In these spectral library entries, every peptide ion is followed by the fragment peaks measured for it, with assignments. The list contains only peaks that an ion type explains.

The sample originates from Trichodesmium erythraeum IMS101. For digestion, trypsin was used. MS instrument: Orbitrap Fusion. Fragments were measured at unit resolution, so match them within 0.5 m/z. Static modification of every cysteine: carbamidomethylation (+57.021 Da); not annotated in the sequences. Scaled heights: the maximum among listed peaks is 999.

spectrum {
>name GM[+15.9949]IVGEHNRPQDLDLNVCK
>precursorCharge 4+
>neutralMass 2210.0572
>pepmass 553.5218
- 205.06 <466> (b2)
- 307.17 <999> (y2)
- 406.17 <331> (y3)
- 520.24 <573> (y4)
- 599.25 <552> (y15^3+)
- 632.28 <396> (y16^3+)
- 633.30 <400> (y5)
- 736.33 <405> (y12^2+)
- 748.37 <507> (y6)
- 898.37 <712> (y15^2+)
}
Estimated probability: 99%

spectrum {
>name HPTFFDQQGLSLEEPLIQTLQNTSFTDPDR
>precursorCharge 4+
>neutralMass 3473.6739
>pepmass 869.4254
- 175.09 <193> (y1)
- 235.13 <229> (b2)
- 387.23 <999> (y3)
- 388.20 <168> (y3 M+1)
- 437.17 <179> (b7^2+)
- 483.18 <135> (b4)
- 502.20 <133> (y4)
- 529.72 <253> (b9^2+)
- 603.29 <157> (y5)
- 630.28 <146> (b5)
- 745.34 <139> (b6)
- 750.35 <185> (y6)
- 815.67 <172> (b14^2+)
- 837.33 <304> (y7)
- 873.42 <243> (b7)
- 923.47 <131> (y16^2+)
- 938.41 <148> (y8)
- 1001.40 <250> (b8)
- 1052.44 <289> (y9)
- 1058.40 <245> (b9)
- 1059.42 <200> (b9 M+1)
- 1163.51 <185> (y10-NH3)
- 1171.46 <147> (b10)
- 1180.47 <285> (y10)
- 1181.41 <194> (y10 M+1)
- 1240.52 <181> (b11-H2O)
- 1394.56 <144> (y12)
- 1505.67 <152> (y13-NH3)
}
Estimated probability: 99%

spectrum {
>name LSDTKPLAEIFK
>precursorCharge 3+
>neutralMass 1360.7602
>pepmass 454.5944
- 129.18 <492> (y1-H2O)
- 147.12 <114> (y1)
- 173.12 <146> (a2)
- 183.19 <78> (b2-H2O)
- 201.11 <105> (b2)
- 294.18 <220> (y2)
- 407.23 <116> (y3)
- 409.24 <74> (y7^2+)
- 524.24 <258> (y9^2+)
- 536.23 <73> (y4)
- 607.30 <151> (y5)
- 720.39 <90> (y6)
- 817.44 <999> (y7)
- 818.42 <511> (y7 M+1)
}
Estimated probability: 99%

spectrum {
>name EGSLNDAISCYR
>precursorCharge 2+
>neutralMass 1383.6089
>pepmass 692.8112
- 136.09 <920> (immonium Y)
- 175.07 <256> (y1)
- 256.05 <220> (b3-H2O)
- 274.07 <232> (b3)
- 338.07 <162> (y2)
- 585.20 <999> (y4)
- 586.17 <323> (y4 M+1)
- 598.19 <212> (b6-H2O)
- 698.29 <799> (y5)
- 699.27 <181> (y5 M+1)
- 769.31 <911> (y6)
- 770.35 <272> (y6 M+1)
- 884.32 <821> (y7)
- 885.40 <164> (y7 M+1)
- 998.37 <887> (y8)
- 999.39 <574> (y8 M+1)
}
Estimated probability: 99%

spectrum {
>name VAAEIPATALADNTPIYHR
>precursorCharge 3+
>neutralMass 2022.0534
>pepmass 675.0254
- 143.08 <542> (a2)
- 171.09 <552> (b2)
- 175.12 <311> (y1)
- 242.23 <371> (b3)
- 343.18 <339> (y5^2+ or a4)
- 371.17 <471> (b4)
- 475.26 <388> (y3)
- 685.32 <861> (y5)
- 770.86 <471> (y14^2+)
- 900.38 <629> (y7)
- 901.46 <467> (y7 M+1)
- 1015.46 <646> (y8)
- 1086.42 <999> (y9)
- 1087.46 <712> (y9 M+1)
- 1199.56 <533> (y10)
- 1200.54 <508> (y10 M+1)
}
Estimated probability: 99%